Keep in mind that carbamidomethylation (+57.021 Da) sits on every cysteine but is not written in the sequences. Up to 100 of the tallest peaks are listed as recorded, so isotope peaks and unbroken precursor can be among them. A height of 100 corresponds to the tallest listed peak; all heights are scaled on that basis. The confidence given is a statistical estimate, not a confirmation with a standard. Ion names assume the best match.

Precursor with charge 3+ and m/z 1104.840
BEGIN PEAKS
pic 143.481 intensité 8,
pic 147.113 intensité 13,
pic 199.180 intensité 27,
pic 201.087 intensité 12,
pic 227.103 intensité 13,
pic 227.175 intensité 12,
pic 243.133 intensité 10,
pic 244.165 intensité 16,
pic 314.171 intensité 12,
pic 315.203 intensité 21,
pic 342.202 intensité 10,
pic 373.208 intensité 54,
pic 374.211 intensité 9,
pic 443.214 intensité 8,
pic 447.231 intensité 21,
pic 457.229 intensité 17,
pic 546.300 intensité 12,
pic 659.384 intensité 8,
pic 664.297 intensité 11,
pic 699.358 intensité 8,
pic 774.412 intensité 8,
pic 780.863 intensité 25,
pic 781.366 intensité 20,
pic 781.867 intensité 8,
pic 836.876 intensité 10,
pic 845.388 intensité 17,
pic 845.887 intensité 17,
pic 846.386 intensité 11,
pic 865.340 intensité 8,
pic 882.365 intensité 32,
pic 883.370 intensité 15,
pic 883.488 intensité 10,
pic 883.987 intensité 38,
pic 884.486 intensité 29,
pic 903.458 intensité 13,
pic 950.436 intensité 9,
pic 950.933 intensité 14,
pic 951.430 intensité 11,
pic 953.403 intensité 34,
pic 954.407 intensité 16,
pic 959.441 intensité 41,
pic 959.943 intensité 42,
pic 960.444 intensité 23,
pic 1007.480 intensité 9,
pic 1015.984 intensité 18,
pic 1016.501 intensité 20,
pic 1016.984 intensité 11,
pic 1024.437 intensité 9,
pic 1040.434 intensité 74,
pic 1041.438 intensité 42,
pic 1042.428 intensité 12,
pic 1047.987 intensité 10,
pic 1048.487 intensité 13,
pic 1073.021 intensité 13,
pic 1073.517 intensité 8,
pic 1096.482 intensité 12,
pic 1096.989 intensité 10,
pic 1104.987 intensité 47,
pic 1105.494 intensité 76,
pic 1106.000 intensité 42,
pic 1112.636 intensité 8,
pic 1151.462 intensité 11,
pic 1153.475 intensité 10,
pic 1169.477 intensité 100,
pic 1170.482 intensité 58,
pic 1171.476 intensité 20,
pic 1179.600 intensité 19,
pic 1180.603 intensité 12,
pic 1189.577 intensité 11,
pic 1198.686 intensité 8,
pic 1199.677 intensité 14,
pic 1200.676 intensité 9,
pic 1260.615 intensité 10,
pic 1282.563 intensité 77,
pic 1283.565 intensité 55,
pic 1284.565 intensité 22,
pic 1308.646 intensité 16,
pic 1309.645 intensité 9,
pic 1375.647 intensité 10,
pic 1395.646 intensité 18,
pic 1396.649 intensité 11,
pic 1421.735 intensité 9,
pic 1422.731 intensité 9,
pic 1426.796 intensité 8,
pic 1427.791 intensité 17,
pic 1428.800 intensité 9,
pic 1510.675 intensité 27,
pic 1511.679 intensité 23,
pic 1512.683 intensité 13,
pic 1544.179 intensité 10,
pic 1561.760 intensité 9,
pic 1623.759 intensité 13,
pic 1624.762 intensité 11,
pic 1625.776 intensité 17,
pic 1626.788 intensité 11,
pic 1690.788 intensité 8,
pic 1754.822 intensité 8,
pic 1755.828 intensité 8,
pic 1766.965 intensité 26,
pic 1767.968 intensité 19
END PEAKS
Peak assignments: 147.113 y1+ +K; 373.208 y3+ +PE; 227.175 b2+ +II; 342.202 b3+ +D; 457.229 b4+ +D; 699.358 b6+ +LE; 1510.675 b26-NH3++; 199.180 a2+; 374.211 y3+ isotope
Proposed peptide: IIDDLENKTMADNAELDIIES(ph)AWMQPEK
Certainty: moderate
Could also be: IIDDLENKT(ph)MADNAELDIIESAWMQPEK (very low)
Same sequence; the site is what is uncertain.
Source protein: Chromosome condensation protein dpy-27 (dpy-27, P48996) | Organism: Caenorhabditis elegans

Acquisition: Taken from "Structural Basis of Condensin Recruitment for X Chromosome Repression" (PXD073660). The sample derives from Caenorhabditis elegans. The sample: treatment: BS3 cross-linking; dose: 0.5 mM BS3; extract: in-gel trypsin digest of cross-linked bands. enzyme=trypsin. The data come from Orbitrap Ascend.